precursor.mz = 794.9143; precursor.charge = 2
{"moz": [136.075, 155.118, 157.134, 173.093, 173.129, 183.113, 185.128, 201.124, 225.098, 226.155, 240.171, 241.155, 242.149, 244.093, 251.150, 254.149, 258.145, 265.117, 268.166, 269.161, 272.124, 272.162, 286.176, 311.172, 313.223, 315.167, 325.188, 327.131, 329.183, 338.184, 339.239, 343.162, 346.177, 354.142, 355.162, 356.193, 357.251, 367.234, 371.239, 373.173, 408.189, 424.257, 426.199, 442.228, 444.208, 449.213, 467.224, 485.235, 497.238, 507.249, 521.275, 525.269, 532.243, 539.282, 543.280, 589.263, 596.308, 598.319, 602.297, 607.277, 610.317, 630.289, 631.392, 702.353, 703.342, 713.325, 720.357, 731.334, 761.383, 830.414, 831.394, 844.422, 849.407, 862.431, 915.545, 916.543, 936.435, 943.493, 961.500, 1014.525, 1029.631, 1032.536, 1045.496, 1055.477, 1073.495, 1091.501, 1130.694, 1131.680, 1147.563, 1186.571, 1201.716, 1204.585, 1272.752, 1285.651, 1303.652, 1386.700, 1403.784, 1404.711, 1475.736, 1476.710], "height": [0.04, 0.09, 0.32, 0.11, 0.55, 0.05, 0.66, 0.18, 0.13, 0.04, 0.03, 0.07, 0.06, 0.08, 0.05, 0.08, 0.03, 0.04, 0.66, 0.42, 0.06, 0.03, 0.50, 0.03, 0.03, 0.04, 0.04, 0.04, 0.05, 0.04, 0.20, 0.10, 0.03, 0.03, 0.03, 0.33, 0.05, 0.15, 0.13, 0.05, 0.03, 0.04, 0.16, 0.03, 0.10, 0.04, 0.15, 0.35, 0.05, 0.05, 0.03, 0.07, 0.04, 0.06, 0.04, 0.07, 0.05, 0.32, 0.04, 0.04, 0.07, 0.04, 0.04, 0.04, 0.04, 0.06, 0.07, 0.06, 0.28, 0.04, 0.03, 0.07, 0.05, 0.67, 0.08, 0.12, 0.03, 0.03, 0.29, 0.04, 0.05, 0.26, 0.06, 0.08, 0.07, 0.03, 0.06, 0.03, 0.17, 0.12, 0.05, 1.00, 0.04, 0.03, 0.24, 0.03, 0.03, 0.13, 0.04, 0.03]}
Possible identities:
1) IATVGDAVTYIESHL	99%
Modified residues: none | Monoisotopic mass: 1587.8144 Da | Matched intensity: 76% | Bonds covered: 13 of 14 | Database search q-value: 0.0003 | Measured neutral mass: 1587.814 Da | Order taken from the database: H14-L15
Explained peaks: 1204.585: y11 | 862.431: y7 | 268.166: b3-H2O | 185.128: b2 | 173.129: internal TV-CO | 286.176: b3 | 269.161: y2 | 485.235: y4 | 356.193: y3 | 157.134: a2 | 598.319: y5 | 961.500: y8 | 761.383: y6 | 1032.536: y9 | 1303.652: y12 | 201.124: internal TV | 1147.563: y10 | 367.234: b4-H2O | 467.224: y4-H2O | 1404.711: y13 | 225.098: internal SH | 1186.571: y11-H2O | 173.093: internal AT | 343.162: internal VGDA | 254.149: internal ATV-H2O | 244.093: internal GDA | 610.317: b7-H2O | 720.357: b14-H2O 2+ | 844.422: y7-H2O | 272.124: internal VGD | 539.282: b6-H2O | 183.113: internal TV-H2O | 373.173: internal TVGD | 329.183: internal ATVG | 251.150: y2-H2O | 136.075: imm(Y) | 1014.525: y9-H2O | 1475.736: y14 | 424.257: b5-H2O | 265.117: internal TY | 338.184: y3-H2O | 1285.651: y12-H2O | 1386.700: y13-H2O | 354.142: internal ESH | 943.493: y8-H2O | 258.145: internal TVG | 272.162: internal ATV

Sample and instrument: Protease for the digest: trypsin. MS2 spectra: HCD, acquired on Q Exactive HF.